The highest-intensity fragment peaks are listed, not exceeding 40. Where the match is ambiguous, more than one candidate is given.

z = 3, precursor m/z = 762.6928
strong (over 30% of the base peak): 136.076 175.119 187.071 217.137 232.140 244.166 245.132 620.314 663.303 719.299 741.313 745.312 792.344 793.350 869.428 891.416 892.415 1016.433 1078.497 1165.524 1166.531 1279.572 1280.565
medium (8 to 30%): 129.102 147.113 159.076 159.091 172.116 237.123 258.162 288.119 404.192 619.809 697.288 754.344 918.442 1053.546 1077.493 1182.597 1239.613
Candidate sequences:
1. GETYTC[Carbamidomethyl]VVGHEALPHMVTER, 0.90
Calculated monoisotopic mass: 2285.0569 Da
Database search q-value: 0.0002
Fragment matches: Imm-Y at 136.076 | a2 at 159.076 | y1 at 175.119 | b2 at 187.071 | b3 at 288.119 | y7 at 869.428 | y16 2+ at 918.442 | y9 at 1053.546 | y10 at 1182.597

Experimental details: Source organism: Bos taurus. Sample details: strain: Holstein; material: rumen epithelium. For digestion, trypsin was used. Data were collected with HCD fragmentation on Q Exactive HF.